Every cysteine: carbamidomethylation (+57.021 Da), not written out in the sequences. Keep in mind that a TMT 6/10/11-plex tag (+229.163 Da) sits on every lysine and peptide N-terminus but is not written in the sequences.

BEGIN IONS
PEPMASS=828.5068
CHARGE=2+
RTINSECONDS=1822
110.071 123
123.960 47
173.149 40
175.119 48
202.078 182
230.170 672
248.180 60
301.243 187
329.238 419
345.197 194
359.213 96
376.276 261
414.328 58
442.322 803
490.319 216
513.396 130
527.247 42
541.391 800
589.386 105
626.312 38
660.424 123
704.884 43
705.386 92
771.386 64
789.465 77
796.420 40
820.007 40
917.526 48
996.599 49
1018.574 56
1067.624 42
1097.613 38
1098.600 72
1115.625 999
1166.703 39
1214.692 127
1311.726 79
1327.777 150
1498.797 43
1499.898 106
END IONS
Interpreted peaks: 376.28 = y1 +K, 490.32 = y2 +N, 589.39 = y3 +V, 660.42 = y4 +A, 789.47 = y5 +E, 917.53 = y6 +Q, 1018.57 = y7 +T, 1115.63 = y8 +P, 1214.69 = y9 +V, 1327.78 = y10 +L, 329.24 = b1 +V, 442.32 = b2 +L, 541.39 = b3 +V, 996.60 = b7, 1067.62 = b8 +A, 1166.70 = b9 +V, 1097.61 = y8-18, 1098.60 = y8-17, 301.24 = a1, 414.33 = a2, 513.40 = a3, 527.25 = int PTQEA, 626.31 = int PTQEAV, 230.17 = tag ion
Best hit: VLVPTQEAVNK
Confidence: secure
Mods: only the fixed ones | Molecular formula: C69[13C]8H132N16[15N]2O21 | Calculated monoisotopic mass: 1655.0024 Da | Explained intensity: 81% | Source protein: Isocitrate lyase (aceA, A0A411DK10) | Position in protein: 195-205

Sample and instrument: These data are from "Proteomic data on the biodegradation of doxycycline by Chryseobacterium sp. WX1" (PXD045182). Biological source: Chryseobacterium sp. P567. Recorded for this sample: strain: WX1; material: cells; time: 24 h; medium: doxycycline degradation medium. The enzyme used for digestion was trypsin. MS/MS on Orbitrap Exploris 480, fragmentation by HCD.